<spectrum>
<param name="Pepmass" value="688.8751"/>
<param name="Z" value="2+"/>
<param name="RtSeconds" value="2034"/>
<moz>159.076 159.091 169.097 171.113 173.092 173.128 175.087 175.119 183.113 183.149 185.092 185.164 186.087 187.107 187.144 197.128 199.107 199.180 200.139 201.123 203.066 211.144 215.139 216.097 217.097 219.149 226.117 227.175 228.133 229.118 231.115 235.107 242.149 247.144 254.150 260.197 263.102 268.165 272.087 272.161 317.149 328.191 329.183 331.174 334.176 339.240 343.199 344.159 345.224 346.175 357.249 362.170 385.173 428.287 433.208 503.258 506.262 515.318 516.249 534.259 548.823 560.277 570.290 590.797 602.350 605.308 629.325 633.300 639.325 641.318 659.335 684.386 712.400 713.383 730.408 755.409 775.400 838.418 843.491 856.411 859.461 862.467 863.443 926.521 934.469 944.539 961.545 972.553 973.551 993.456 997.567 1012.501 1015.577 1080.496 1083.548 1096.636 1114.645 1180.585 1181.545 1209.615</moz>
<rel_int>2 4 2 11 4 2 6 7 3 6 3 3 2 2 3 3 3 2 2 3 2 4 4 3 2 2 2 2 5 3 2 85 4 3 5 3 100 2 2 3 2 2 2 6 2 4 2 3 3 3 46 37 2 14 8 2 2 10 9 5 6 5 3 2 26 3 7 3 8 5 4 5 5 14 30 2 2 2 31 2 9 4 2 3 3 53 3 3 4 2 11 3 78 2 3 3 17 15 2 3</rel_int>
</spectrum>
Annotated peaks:
260.197,y2 +IK
357.249,y3 +P
428.287,y4 +A
515.318,y5 +S
602.350,y6 +S
730.408,y7 +Q
843.491,y8 +L
944.539,y9 +T
1015.577,y10 +A
1114.645,y11 +V
263.102,b2 +DF
362.170,b3 +V
433.208,b4 +A
534.259,b5 +T
775.400,b7 +LQ
339.240,y3-H2O
712.400,y7-H2O
713.383,y7-NH3
926.521,y9-H2O
997.567,y10-H2O
1096.636,y11-H2O
548.823,y11-H2O 2+
344.159,b3-H2O
516.249,b5-H2O
629.325,b6-H2O
235.107,a2
334.176,a3
506.262,a5
159.076,int. SA
169.097,int. AP
171.113,int. VA
173.092,int. AT
183.149,int. PI-CO
187.144,int. TL-CO
197.128,int. TL-H2O
211.144,int. PI
215.139,int. TL
216.097,int. QS
219.149,int. FV-CO
242.149,int. LQ
247.144,int. FV
254.150,int. VAT-H2O
272.161,int. VAT
329.183,int. LQS
343.199,int. TLQ
Proposed peptide: DFVATLQSSAPIK
Confidence in the match: 99%
Other contenders: none found
Chemical formula: C62H101N15O20; Theoretical neutral mass: 1375.7347 Da; Precursor error: +0.7 ppm; Share of listed intensity explained: 78%; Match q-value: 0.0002; Residues whose order the peaks leave open: D1-F2, I12-K13

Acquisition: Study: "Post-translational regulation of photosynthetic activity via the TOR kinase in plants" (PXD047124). The material is from Nicotiana benthamiana. Sample details: material: leaf; treatment: biotin labelling; time: 30 min; extract: streptavidin enrichment of biotinylated proteins. Proteolysis: trypsin. The peptide ions were fragmented by HCD; the mass spectrometer was Q Exactive.